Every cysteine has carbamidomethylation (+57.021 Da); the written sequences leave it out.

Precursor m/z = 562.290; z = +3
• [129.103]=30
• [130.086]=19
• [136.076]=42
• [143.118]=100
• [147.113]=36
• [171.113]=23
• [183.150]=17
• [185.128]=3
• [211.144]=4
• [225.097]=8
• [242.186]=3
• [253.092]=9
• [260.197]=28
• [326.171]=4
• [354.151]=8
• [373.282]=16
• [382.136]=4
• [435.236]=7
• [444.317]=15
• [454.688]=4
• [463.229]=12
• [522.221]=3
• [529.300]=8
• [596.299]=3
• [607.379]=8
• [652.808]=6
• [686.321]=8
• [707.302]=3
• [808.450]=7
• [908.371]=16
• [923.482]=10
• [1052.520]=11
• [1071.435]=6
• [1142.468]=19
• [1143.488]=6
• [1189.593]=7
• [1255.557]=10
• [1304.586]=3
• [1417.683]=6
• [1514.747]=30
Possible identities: {"AVPLDHEDSNYALLK": 0.99}
Modified residues: none
Calculated monoisotopic mass: 1683.8468 Da
Backbone bonds with an ion: 12 of 14
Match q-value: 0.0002
Protein: 6-phosphogluconolactonase (BJF96_g4411, A0A2J8CYH1)
Location: 80-94
Taxon: Verticillium dahliae
Precursor neutral mass: 1683.848 Da
Order taken from the database: A1-V2, S9-N10
Marked peaks: 129.103 = y1-H2O, 130.086 = y1-NH3, 136.076 = Imm-Y, 143.118 = a2, 147.113 = y1, 171.113 = b2, 183.150 = PL-CO internal, 185.128 = AL internal, 211.144 = PL internal, 225.097 = DH-CO internal, 242.186 = y2-H2O, 253.092 = DH internal, 260.197 = y2, 326.171 = PLD internal, 373.282 = y3, 382.136 = DHE internal, 444.317 = y4, 463.229 = PLDH internal, 607.379 = y5, 652.808 = y11²⁺, 707.302 = PLDHED internal, 808.450 = y7, 923.482 = y8, 1052.520 = y9, 1189.593 = y10, 1417.683 = y12, 1514.747 = y13

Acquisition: Sampled organism(s): Verticillium dahliae JR2. Experimental condition: strain: JR2; material: mycelium; medium: simulated xylem medium; time: 2 days; extract: GFP pull-down eluate. Enzyme used for proteolysis: trypsin. What were the spectra measured on? Q Exactive HF. Processing: isotope clusters collapsed and converted to charge 1; other peaks left as measured.